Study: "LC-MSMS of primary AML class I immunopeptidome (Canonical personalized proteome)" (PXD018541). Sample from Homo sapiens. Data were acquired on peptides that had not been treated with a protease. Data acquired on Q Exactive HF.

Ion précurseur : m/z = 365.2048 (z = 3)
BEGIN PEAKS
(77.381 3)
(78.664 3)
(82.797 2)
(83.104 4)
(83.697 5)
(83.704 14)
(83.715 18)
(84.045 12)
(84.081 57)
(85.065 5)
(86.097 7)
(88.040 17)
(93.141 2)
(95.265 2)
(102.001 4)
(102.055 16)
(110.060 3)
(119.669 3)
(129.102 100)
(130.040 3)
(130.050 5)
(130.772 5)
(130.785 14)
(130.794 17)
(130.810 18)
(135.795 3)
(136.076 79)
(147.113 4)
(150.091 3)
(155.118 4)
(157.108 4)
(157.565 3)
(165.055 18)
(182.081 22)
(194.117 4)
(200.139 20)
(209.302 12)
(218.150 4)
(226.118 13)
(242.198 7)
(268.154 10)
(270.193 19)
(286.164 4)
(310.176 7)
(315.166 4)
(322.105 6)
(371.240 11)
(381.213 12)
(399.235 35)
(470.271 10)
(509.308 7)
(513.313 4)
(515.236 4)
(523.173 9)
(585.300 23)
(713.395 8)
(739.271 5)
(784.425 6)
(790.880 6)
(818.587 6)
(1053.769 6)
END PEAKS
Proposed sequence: RLEADKAKY 0.99
Elemental formula: C48H80N14O15; Theoretical neutral mass: 1092.5928 Da; Precursor error: -0.2 ppm; Bonds covered: 7 of 8; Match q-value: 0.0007; Neutral mass: 1092.593 Da
Fragment ions:
imm(Y): 136.076
imm(K-NH3): 84.081
b3+: 399.235
b5+: 585.300
y1+: 182.081
b2+: 270.193
imm(D): 88.040
imm(E): 102.055
y3+: 381.213
imm(E-H2O): 84.045
a3+: 371.240
b4+: 470.271
b6+: 713.395
y2+: 310.176
imm(L/I): 86.097
y4+: 509.308
a2+: 242.198
b7+: 784.425
internal ADK: 315.166